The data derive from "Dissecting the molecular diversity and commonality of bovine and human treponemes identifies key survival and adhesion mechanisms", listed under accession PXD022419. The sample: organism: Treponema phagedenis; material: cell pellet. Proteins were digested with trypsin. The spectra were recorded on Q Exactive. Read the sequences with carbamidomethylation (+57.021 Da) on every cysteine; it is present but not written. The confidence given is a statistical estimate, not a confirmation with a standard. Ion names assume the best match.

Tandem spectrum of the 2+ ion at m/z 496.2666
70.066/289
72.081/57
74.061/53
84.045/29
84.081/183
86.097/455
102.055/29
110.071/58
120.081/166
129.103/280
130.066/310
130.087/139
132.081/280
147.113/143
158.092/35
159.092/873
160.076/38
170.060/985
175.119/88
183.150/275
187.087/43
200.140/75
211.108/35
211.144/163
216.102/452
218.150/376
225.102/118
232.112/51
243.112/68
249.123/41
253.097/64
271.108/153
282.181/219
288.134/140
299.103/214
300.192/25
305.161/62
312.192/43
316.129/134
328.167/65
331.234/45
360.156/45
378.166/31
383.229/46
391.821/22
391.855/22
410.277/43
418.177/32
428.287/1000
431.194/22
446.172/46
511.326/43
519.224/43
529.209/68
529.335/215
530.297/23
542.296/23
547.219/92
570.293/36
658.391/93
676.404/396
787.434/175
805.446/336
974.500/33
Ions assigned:
y4	428.287
imm W	159.092
imm L/I	86.097
y6	676.404
y2	218.150
y7	805.446
imm P	70.066
y1-H2O	129.103
int. PI-CO	183.150
int. PIA	282.181
y5	529.335
imm K-NH3	84.081
y7-H2O	787.434
imm F	120.081
int. PI	211.144
y1	147.113
a2	288.134
y1-NH3	130.087
b2	316.129
y6-H2O	658.391
y2-H2O	200.140
imm T	74.061
int. TPIA	383.229
y3	331.234
int. EFT-H2O	360.156
y4-H2O	410.277
y5-H2O	511.326
int. TPI	312.192
int. FT	249.123
int. EFT	378.166
imm E	102.055
imm E-H2O	84.045
Best candidate: WEFTPIAK (confidence 99%)
Formula: C49H70N10O12
Theoretical neutral mass: 990.5175 Da
Error: +1.2 ppm
Share of listed intensity explained: 64%
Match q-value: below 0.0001
Source protein: V-type ATP synthase alpha chain (atpA, A0A0B7GVM1)
Precursor neutral mass: 990.519 Da